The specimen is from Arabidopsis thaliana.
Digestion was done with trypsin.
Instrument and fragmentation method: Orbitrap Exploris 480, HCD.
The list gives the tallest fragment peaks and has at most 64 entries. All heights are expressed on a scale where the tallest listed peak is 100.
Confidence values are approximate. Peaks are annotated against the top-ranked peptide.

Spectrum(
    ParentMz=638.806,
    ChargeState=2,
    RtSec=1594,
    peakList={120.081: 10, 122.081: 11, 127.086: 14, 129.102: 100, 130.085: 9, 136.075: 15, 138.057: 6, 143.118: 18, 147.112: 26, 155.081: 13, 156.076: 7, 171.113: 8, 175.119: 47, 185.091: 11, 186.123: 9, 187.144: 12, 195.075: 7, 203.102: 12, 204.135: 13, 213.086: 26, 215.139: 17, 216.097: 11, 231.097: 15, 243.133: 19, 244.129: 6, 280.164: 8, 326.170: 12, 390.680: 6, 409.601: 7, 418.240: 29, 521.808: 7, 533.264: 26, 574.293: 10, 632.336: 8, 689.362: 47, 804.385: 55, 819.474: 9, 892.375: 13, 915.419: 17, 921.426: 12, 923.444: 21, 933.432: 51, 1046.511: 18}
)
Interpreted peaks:
175.12  y1 +R
418.24  y4 +SGV
533.26  y5 +D
632.34  y6 +V
689.36  y7 +G
804.39  y8 +D
933.43  y9 +E
1046.51  y10 +L
231.10  b2 +ET
915.42  y9-H2O
213.09  b2-H2O
326.17  b3-H2O
203.10  a2
187.14  internal-TL-CO
215.14  internal-TL
243.13  internal-LE
244.13  internal-SGV
Interpretation: ETLEDGVDSGVR (0.99)
Mods: none
Elemental formula: C51H85N15O23
Organism: Arabidopsis thaliana